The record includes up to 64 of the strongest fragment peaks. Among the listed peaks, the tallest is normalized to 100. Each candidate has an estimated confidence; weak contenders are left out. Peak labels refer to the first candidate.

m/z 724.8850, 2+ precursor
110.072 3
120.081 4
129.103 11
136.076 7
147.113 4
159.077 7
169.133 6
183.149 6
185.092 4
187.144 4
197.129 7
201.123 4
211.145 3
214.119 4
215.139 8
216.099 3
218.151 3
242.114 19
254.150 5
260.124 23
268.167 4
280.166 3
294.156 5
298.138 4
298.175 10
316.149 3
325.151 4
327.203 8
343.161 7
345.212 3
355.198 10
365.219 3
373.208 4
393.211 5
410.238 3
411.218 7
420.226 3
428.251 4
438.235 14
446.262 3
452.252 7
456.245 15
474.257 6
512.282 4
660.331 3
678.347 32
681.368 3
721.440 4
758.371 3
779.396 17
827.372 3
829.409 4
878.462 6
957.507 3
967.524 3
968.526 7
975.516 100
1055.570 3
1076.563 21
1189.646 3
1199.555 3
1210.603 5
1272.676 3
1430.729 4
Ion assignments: 147.113 [y1], 218.151 [y2], 365.219 [y3], 452.252 [y4], 678.347 [y6], 779.396 [y7], 878.462 [y8], 975.516 [y9], 1076.563 [y10], 1189.646 [y11], 159.077 [b2], 260.124 [b3], 373.208 [b4], 474.257 [b5], 129.103 [y1-H2O], 201.123 [y2-NH3], 660.331 [y6-H2O], 957.507 [y9-H2O], 1272.676 [y12-H2O], 242.114 [b3-H2O], 355.198 [b4-H2O], 456.245 [b5-H2O], 345.212 [a4], 446.262 [a5], 169.133 [int PV-CO], 187.144 [int TL-CO], 197.129 [int PV], 215.139 [int TL], 280.166 [int TPV-H2O], 298.175 [int TPV], 120.081 [immonium F]
Candidate: TGTLTPVTPESFAK
Match confidence: 99%
Also possible: none
Modifications: none
Molecular formula: C65H105N15O22
Theoretical neutral mass: 1447.7559 Da
Precursor mass error: -0.3 ppm
Matched intensity: 70%
Observed mass: 1447.755 Da
Peptide ends: one end was not made by the enzyme
Order not shown by the fragments: T1-G2, P9-E10

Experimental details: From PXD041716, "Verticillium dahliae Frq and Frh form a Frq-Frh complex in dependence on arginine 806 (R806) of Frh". In terms of species, the sample is from Verticillium dahliae JR2. The sample: strain: JR2; material: mycelium; medium: simulated xylem medium; time: 2 days; extract: GFP pull-down eluate. Protein digestion was performed with trypsin. Instrument of acquisition: Q Exactive HF. Charge deconvolution was applied to those fragments whose charge was readable.